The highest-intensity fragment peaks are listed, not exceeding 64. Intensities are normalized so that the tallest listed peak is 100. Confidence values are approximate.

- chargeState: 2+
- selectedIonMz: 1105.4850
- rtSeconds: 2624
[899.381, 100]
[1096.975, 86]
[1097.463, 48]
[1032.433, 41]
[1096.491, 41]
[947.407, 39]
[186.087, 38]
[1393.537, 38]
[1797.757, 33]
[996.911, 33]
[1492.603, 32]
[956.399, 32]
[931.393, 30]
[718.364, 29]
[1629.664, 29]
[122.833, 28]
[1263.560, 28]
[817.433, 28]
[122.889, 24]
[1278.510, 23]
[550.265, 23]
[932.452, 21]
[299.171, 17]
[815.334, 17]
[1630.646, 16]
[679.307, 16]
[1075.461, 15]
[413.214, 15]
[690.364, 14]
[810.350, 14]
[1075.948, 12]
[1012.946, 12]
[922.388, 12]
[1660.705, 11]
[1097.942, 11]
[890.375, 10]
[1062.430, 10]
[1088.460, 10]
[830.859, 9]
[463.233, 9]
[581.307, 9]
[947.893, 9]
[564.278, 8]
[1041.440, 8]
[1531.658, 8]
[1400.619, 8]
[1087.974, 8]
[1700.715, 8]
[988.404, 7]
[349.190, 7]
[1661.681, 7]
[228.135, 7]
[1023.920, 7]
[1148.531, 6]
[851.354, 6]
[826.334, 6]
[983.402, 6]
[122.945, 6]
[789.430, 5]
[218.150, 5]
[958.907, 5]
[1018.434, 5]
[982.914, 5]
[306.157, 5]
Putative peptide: ANINPAHVDSEDHMESNMAK
Confidence in the match: 0.99
Formula: C89H140N28O34S2 | Precursor mass error: +1.2 ppm | Matched intensity: 78% | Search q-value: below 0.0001 | Source protein: Elongation factor Ts (tsf, A0A415MTS2) | Stretches of unproven order: A1-N2, S10-E11
Peaks accounted for: 186.087 b2, 218.150 y2, 228.135 int(NI), 299.171 b3, 306.157 int(PAH), 349.190 y3, 413.214 b4, 463.233 y4, 550.265 y5, 564.278 b6-NH3, 581.307 b6, 679.307 y6, 690.364 a7, 718.364 b7, 810.350 y7, 815.334 y14^2+, 817.433 b8, 830.859 b15^2+, 890.375 y16-H2O^2+, 899.381 y16^2+, 922.388 b17-H2O^2+, 931.393 b17^2+, 932.452 b9, 947.407 y8, 947.893 y17-NH3^2+, 956.399 y17^2+, 988.404 b18-NH3^2+, 996.911 b18^2+, 1012.946 y18^2+, 1023.920 b19-NH3^2+, 1032.433 b19^2+, 1062.430 y9, 1096.975 precursor-NH3^2+, 1148.531 b11, 1263.560 b12, 1278.510 y11, 1393.537 y12, 1400.619 b13, 1492.603 y13, 1531.658 b14, 1629.664 y14, 1660.705 b15, 1700.715 y15, 1797.757 y16

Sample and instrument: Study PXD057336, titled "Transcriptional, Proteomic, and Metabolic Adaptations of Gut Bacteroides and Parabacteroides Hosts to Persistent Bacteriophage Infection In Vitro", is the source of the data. Digestion enzyme: trypsin. For these measurements the instrument was Orbitrap Exploris 480 and fragmentation was done by HCD.